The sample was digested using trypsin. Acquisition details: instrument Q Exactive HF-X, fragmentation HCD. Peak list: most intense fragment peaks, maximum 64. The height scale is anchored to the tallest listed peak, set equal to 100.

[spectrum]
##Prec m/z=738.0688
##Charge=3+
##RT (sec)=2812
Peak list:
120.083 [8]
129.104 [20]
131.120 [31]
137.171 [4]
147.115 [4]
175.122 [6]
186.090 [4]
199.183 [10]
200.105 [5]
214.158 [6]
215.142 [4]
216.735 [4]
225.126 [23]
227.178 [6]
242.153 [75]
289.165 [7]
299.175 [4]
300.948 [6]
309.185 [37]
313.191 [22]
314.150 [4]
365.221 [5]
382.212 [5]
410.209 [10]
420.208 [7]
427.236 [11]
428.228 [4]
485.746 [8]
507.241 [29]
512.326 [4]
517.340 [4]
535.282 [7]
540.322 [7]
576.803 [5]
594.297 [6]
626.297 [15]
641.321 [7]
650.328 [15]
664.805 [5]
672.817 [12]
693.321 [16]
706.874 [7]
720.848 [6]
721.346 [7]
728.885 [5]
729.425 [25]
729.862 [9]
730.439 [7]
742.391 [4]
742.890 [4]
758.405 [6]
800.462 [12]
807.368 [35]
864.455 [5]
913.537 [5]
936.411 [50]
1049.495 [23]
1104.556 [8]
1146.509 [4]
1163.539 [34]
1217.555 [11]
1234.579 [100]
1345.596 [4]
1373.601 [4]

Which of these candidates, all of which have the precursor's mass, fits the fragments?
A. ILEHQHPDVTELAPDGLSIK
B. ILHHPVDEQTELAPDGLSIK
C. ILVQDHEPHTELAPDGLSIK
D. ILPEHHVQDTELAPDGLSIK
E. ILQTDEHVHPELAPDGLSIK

Selected: A, ILEHQHPDVTELAPDGLSIK. Match counts for b and y ions: 12 for A, 10 for B, 10 for C, 10 for D and 9 for E.

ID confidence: 99%
Fragment annotation: y1 at 147.115 | y5 at 517.340 | y7 at 729.425 | y8 at 800.462 | b2 at 227.178 | b6 at 758.405 | b7++ at 428.228 | b8++ at 485.746 | b9++ at 535.282 | b11++ at 650.328 | b12++ at 706.874 | b13++ at 742.391 | y1-H2O at 129.104 | b10-H2O++ at 576.803 | b11-H2O++ at 641.321 | a2 at 199.183 | b13++ 13C at 742.890
Probable co-eluting peptide: IQANLENWSMNR (2+), giving y1 at 175.122 | b2 at 242.153 | y2 at 289.165 | b3 at 313.191 | y3 at 420.208 | b4 at 427.236 | y4 at 507.241 | b5 at 540.322 | y5 at 693.321 | y6 at 807.368 | y7 at 936.411 | y8 at 1049.495 | y9 at 1163.539 | y10 at 1234.579